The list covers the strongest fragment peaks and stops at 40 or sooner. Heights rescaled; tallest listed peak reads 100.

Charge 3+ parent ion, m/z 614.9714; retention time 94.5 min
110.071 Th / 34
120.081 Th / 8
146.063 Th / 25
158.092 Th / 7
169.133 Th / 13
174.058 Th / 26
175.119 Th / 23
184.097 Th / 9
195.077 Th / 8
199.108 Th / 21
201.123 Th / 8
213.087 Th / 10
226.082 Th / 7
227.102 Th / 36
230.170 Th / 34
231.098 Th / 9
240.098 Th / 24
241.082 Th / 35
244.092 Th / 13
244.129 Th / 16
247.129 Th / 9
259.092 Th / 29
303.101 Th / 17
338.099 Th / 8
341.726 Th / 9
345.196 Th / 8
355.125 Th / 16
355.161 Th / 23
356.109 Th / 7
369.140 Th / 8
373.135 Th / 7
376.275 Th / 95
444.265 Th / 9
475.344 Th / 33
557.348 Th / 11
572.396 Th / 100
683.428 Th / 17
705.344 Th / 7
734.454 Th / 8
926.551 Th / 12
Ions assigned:
376.275	y1
475.344	y2
572.396	y3
926.551	y6
174.058	b1
303.101	b2
683.428	y4-NH3
146.063	a1
199.108	int(PE-CO)
227.102	int(PE)
231.098	int(EE-CO)
241.082	int(EE-H2O)
244.092	int(QD)
259.092	int(EE)
355.125	int(EQD-H2O)
355.161	int(PEQ)
373.135	int(EQD)
230.170	cleaved tag
Likeliest peptide: (ac)-MEEEQDLPEQPVK(tmt) (near certain, 99%)
PTMs: acetylation on the N-terminus and a TMT 6/10/11-plex tag on K13
Elemental formula: C76[13C]4H128N17[15N]O29S
Monoisotopic mass: 1841.8920 Da
Cleavages seen: 6 of 12
Protein: Protein phosphatase EYA3 (EYA3, Q99504)
Protein's organism: Homo sapiens
Neutral mass: 1841.892 Da

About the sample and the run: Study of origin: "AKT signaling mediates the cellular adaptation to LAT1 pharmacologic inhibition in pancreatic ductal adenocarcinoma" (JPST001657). The specimen is from Homo sapiens. Conditions of this sample: strain: MIA PaCa-2; material: cells. Protein cleavage by trypsin. The instrument in this experiment was Q Exactive.